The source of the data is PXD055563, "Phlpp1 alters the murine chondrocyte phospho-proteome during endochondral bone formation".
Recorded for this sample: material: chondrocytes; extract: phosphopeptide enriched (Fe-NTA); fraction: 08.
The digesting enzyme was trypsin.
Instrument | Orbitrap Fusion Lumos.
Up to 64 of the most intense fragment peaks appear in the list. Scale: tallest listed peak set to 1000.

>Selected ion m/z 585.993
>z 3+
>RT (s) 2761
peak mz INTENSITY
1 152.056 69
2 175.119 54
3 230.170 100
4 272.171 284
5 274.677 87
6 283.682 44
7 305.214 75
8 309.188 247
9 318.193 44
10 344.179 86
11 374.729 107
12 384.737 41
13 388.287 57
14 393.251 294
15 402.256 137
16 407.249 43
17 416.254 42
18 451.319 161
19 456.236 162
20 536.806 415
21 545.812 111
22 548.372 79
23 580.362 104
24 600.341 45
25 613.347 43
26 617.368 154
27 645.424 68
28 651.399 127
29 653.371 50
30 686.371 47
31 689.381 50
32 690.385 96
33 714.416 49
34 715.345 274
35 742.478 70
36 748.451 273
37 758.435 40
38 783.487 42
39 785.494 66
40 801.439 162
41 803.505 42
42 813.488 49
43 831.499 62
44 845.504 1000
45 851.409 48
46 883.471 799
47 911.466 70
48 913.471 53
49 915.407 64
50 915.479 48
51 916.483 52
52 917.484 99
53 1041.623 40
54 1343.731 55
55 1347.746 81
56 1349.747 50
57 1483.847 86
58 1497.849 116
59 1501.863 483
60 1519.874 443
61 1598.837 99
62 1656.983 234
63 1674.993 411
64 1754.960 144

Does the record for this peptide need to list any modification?
Yes. Reportable: a TMTpro tag on the N-terminus, phosphorylation on S3 and a TMTpro tag on K10.

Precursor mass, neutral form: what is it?
In daltons, 1754.957, from (m/z − 1.00728) × 3.

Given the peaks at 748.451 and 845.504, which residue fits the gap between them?
The gap is 97.053, which matches proline (P), residue mass 97.053.

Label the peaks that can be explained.
b2²⁺ at 274.677; intact tag at 305.214; b3-H3PO4²⁺ at 309.188; y4²⁺ at 374.729; b5-H3PO4²⁺ at 407.249; y1 at 451.319; b5²⁺ at 456.236; y2 at 580.362; b3-H3PO4 at 617.368; y3 at 651.399; b4-H3PO4 at 714.416; b3 at 715.345; y4 at 748.451; b5-H3PO4 at 813.488; y5 at 845.504; a5 at 883.471; b5 at 911.466; y7 at 1041.623

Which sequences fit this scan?
1. (tmtpro)-SRS(ph)PVPPAEK(tmtpro), probability 0.95

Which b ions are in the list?
b2, b3 and b5.

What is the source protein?
Nuclear receptor corepressor 2 (Ncor2, Q9WU42), residues 1021 to 1030.

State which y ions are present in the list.
y1, y2, y3, y4, y5 and y7.